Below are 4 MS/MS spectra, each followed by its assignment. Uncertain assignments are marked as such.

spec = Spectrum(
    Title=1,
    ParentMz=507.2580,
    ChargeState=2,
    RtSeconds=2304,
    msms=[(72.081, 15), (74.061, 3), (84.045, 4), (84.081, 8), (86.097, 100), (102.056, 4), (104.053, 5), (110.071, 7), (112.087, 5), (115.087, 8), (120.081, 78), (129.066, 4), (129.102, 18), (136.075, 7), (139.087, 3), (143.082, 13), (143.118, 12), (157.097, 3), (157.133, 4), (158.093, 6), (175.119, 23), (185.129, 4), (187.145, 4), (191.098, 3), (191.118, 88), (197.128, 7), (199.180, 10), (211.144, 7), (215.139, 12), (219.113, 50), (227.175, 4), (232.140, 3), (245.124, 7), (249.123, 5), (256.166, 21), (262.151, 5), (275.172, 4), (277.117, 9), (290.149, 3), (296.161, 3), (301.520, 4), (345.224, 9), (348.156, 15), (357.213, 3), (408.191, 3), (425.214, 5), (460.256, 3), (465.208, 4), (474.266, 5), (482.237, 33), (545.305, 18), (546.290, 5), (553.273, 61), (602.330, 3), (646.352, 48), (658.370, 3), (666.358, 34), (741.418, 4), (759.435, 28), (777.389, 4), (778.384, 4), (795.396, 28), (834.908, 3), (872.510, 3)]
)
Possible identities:
1. AFEIAGYSR - very strong
Precursor mass error: +3.6 ppm | Share of listed intensity explained: 65% | From protein: Aspartate--tRNA ligase (aspS, A0ABY6I8N6) | Order not fixed by the main ion series: A1-F2
Ions assigned: 84.045: Imm-E-H2O | 86.097: Imm-L/I | 102.056: Imm-E | 112.087: Imm-R-NH3 | 120.081: Imm-F | 129.066: internal AG | 136.075: Imm-Y | 157.133: internal IA-CO | 158.093: y1-NH3 | 175.119: y1 | 185.129: internal IA | 191.118: a2 | 219.113: b2 | 245.124: y2-NH3 | 249.123: internal FE-CO | 262.151: y2 | 277.117: internal FE | 348.156: b3 | 408.191: y3-NH3 | 425.214: y3 | 465.208: y4-NH3 | 482.237: y4 | 553.273: y5 | 666.358: y6 | 777.389: y7-H2O | 795.396: y7
Probably mixed in: AAILTAEGIR, 2+, precursor 507.80. Ions: 143.082: b2 | 256.166: b3 | 345.224: y3 | 474.266: y4 | 545.305: y5 | 646.352: y6 | 759.435: y7

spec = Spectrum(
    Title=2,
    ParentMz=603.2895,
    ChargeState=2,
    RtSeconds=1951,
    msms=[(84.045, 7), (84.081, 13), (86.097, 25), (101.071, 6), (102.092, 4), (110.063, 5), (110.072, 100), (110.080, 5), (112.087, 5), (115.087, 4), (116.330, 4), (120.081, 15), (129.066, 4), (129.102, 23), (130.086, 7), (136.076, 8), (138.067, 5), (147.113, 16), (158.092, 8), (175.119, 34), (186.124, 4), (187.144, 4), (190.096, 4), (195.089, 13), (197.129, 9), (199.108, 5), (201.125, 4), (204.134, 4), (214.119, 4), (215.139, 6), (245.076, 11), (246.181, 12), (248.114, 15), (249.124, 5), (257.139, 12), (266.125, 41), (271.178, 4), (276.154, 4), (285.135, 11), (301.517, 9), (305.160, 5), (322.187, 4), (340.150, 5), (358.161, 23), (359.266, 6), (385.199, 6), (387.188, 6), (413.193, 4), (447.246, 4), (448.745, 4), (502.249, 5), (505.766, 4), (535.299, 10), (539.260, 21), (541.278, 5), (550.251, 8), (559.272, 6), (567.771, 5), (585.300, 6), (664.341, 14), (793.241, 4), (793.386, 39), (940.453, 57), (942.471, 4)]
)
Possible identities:
1. AGHFEENVFR - very strong
Precursor mass error: +1.6 ppm | Share of listed intensity explained: 61% | From protein: Aspartate--tRNA ligase (aspS, A0ABY6I8N6) | Order not fixed by the main ion series: N7-V8
Ions assigned: 84.045: Imm-E-H2O | 101.071: a2 | 110.072: Imm-H | 112.087: Imm-R-NH3 | 120.081: Imm-F | 129.066: b2 | 158.092: y1-NH3 | 175.119: y1 | 186.124: internal NV-CO | 195.089: internal GH | 214.119: internal NV | 248.114: b3-H2O | 257.139: internal HF-CO | 266.125: b3 | 285.135: internal HF | 305.160: y2-NH3 | 322.187: y2 | 385.199: a4 | 413.193: b4 | 535.299: y4 | 539.260: y8^2+ | 567.771: y9^2+ | 664.341: y5 | 793.386: y6 | 940.453: y7

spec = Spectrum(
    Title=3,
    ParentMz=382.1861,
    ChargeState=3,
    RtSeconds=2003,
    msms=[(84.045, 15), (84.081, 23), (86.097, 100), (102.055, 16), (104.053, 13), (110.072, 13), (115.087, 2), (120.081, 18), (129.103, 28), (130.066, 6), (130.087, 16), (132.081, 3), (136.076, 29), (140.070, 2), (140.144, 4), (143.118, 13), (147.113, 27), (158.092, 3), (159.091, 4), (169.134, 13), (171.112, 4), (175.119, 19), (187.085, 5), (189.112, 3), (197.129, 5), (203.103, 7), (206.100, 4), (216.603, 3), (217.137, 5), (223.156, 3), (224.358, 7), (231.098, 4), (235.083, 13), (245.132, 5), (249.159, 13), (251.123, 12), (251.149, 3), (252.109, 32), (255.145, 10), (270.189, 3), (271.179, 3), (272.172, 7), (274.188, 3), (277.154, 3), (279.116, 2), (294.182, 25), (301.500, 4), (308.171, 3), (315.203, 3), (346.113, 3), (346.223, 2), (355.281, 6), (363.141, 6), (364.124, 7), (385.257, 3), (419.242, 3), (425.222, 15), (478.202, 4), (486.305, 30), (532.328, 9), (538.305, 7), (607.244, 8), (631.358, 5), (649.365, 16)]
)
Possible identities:
1. NHEPEIMFK - very strong
Precursor mass error: -1.6 ppm | Share of listed intensity explained: 60% | From protein: Aspartate--tRNA ligase (aspS, A0ABY6I8N6) | Order not fixed by the main ion series: N1-H2, E3-P4
Ions assigned: 84.045: Imm-E-H2O | 84.081: Imm-K-NH3 | 86.097: Imm-L/I | 102.055: Imm-E | 104.053: Imm-M | 110.072: Imm-H | 120.081: Imm-F | 129.103: y1-H2O | 130.087: y1-NH3 | 147.113: y1 | 217.137: internal IM-CO | 235.083: b2-NH3 | 245.132: internal IM | 251.123: internal MF-CO | 252.109: b2 | 277.154: y2-NH3 | 279.116: internal MF | 294.182: y2 | 363.141: b3-H2O | 364.124: b3-NH3 | 425.222: y3 | 478.202: b4 | 538.305: y4 | 607.244: b5

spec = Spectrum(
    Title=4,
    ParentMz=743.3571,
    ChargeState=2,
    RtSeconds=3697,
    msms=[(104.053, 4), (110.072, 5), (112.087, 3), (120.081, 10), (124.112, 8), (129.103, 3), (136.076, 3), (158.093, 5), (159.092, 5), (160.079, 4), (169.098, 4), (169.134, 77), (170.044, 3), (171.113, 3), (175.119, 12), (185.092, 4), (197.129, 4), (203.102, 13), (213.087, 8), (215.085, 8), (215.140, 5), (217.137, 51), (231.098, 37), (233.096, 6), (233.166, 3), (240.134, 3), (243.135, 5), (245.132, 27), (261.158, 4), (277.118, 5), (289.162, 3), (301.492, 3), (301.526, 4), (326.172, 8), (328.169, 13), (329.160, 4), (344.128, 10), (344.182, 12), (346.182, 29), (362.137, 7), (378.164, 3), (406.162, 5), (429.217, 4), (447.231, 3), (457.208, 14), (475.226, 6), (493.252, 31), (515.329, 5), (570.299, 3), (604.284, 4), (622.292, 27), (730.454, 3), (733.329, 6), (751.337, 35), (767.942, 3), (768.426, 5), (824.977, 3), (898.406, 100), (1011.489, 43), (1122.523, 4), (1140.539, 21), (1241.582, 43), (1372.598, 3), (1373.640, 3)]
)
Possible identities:
1. LMTELFEEFGGGR - weak
2. LMTEIFEEFGGGR - weak
Leucine and isoleucine cannot be told apart here.
Ions assigned (best match): 104.053: Imm-M | 112.087: Imm-R-NH3 | 120.081: Imm-F | 158.093: y1-NH3 | 175.119: y1 | 203.102: internal TE-CO | 213.087: internal TE-H2O | 215.085: internal MT-H2O | 215.140: internal EL-CO | 217.137: a2 | 231.098: internal TE | 233.096: internal MT | 233.166: internal LF-CO | 243.135: internal EL | 245.132: b2 | 261.158: internal LF | 277.118: internal FE | 289.162: y3 | 326.172: internal TEL-H2O | 328.169: b3-H2O | 329.160: y4-NH3 | 344.128: internal MTE-H2O | 344.182: internal TEL | 346.182: b3 | 362.137: internal MTE | 406.162: internal FEE | 457.208: b4-H2O | 475.226: b4 | 493.252: y5 | 570.299: b5-H2O | 604.284: y6-H2O | 622.292: y6 | 733.329: y7-H2O | 751.337: y7 | 898.406: y8 | 1011.489: y9 | 1122.523: b9-H2O | 1140.539: b9 | 1241.582: y11

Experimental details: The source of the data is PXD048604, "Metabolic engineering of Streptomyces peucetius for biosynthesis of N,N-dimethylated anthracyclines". The analysed material came from Streptomyces peucetius subsp. caesius. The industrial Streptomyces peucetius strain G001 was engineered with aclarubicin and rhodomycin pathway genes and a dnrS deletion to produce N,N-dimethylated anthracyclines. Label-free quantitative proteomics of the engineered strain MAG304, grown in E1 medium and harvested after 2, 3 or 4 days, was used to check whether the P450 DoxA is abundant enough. Proteins were proteolysed with trypsin. Mass spectrometer: Q Exactive HF. Fragmentation method: HCD.